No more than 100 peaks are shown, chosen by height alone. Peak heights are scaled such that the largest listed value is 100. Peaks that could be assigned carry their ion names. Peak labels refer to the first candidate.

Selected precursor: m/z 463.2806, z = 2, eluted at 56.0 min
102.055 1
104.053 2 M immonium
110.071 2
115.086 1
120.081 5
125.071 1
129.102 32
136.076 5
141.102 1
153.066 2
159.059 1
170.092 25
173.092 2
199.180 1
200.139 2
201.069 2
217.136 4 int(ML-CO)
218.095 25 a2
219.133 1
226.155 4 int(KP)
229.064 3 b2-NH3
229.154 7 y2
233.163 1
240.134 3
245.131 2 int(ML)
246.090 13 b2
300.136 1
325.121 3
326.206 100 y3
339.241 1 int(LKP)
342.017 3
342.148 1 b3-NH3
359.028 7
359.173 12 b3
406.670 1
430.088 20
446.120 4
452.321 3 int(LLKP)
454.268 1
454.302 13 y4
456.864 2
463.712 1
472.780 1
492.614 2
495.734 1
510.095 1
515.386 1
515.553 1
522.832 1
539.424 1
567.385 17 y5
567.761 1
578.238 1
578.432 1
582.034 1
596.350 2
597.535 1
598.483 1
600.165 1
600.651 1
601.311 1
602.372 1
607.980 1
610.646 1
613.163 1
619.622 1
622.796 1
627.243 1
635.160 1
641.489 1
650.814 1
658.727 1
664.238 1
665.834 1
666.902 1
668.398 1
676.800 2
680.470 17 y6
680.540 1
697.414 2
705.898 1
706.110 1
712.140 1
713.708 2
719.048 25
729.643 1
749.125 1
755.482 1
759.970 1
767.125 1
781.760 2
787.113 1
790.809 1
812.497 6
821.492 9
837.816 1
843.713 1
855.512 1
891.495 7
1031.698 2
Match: NMLLKPPL
Confidence: 99%
Elemental formula: C43H76N10O10S
Precursor error: -0.0 ppm
Bonds covered: 5 of 7
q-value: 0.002
Protein match: EKC/KEOPS complex subunit TP53RK (TP53RK, Q96S44)

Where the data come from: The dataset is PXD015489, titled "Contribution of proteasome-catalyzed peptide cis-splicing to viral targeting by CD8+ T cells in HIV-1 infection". The sample originates from Homo sapiens. Cells lysed, HLA-I complexes immunoprecipitated with W6/32, peptides acid-eluted, RP-HPLC fractionated (odd/even pools without beta2-microglobulin), label-free LC-MS/MS on Orbitrap Fusion Lumos with de novo sequencing. Sample details: strain: C8166; material: T cell line cells; treatment: uninfected; extract: HLA class I-bound peptides (W6/32 immunoprecipitation). Protease digestion: not performed. Mass spectrometer: Orbitrap Fusion Lumos.